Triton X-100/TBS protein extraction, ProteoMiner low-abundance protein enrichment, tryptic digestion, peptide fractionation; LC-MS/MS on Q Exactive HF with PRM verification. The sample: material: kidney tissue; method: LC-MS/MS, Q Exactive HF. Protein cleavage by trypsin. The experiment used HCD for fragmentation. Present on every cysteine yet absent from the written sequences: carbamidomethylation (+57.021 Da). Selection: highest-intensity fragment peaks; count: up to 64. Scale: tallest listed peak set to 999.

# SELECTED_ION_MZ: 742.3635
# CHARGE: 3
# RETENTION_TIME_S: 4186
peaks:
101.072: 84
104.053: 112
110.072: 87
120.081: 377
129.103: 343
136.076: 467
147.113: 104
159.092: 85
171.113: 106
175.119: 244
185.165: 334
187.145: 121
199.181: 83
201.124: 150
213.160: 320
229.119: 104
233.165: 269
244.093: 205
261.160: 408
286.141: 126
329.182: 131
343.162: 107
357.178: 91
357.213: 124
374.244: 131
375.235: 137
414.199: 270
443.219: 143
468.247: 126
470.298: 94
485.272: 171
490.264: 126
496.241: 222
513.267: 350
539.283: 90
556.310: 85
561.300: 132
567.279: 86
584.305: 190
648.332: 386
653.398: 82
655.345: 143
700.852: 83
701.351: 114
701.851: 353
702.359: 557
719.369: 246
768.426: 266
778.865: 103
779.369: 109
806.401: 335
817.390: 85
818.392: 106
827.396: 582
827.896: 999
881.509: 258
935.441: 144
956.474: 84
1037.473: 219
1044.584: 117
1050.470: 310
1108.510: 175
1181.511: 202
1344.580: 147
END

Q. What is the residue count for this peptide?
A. The peptide is 20 residues long.

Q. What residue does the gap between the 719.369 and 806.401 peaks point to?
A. The difference is 87.032, which corresponds to serine (S), residue mass 87.032.

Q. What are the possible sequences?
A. DLKPSNILYMDESASADSIR
Est. probability: 99%
Also possible: none in contention

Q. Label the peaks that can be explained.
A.
imm M	104.053
imm Y	136.076
y1	175.119
a2	201.124
b2	229.119
b3	357.213
y3	375.235
y4	490.264
y5	561.300
y6	648.332
b6	655.345
y7	719.369
b7	768.426
y8	806.401
b8	881.509
y9	935.441
y10	1050.470
y11	1181.511
y12	1344.580

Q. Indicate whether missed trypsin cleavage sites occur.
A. Zero.